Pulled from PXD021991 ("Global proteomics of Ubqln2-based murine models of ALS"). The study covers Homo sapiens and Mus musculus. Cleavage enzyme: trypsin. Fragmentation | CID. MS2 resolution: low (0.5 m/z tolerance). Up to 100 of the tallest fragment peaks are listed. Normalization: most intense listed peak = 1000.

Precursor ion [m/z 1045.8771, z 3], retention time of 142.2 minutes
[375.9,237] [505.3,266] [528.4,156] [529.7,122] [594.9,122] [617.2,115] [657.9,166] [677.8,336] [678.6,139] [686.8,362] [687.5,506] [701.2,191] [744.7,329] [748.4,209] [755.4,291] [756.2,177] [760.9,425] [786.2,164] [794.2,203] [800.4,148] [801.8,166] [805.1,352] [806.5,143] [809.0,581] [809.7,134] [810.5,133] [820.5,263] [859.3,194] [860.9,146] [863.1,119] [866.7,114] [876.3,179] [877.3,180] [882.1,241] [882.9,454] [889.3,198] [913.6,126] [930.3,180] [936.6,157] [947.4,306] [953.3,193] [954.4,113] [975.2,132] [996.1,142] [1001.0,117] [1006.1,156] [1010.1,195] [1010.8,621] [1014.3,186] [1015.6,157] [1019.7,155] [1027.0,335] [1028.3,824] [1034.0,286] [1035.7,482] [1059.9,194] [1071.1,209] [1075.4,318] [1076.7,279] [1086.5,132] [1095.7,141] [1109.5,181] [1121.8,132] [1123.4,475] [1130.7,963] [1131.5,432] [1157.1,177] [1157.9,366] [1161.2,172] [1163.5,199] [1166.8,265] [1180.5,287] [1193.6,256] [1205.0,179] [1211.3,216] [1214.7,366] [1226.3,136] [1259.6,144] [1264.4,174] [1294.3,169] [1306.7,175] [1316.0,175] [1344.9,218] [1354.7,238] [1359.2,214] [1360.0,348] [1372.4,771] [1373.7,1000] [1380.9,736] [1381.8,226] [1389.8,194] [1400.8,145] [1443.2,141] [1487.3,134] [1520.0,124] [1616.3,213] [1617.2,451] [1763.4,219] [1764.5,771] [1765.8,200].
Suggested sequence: [TMT6plex]-QGIQVNSQFQQEFPSLQAAGDQEK[TMT6plex], high, 99%
Molecular formula: C131[13C]8H217N35[15N]2O45
Calculated monoisotopic mass: 3134.6038 Da
Mass error: +1.8 ppm
Intensity explained: 28%
Backbone bonds with an ion: 15 of 23
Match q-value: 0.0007
From protein: Proline-rich coiled-coil 2C (Prrc2c, S4R2E2)
Observed mass: 3134.609 Da
Peaks accounted for:
b18 2+: 1130.7
b23 2+: 1380.9
b12 2+: 809.0
b13 2+: 882.9
y12 2+: 760.9
y11 2+: 686.8
y5: 805.1
y8: 1075.4
y7: 947.4
b5: 755.4
y2: 505.3
y11-H2O: 1354.7
y4: 748.4
y14 2+: 889.3
y23 2+: 1389.8
y6-NH3: 859.3
y15 2+: 953.3
y7-NH3: 930.3
y6: 876.3
b19-H2O 2+: 1157.1
b22 2+: 1316.0
b3: 528.4
y9 2+: 594.9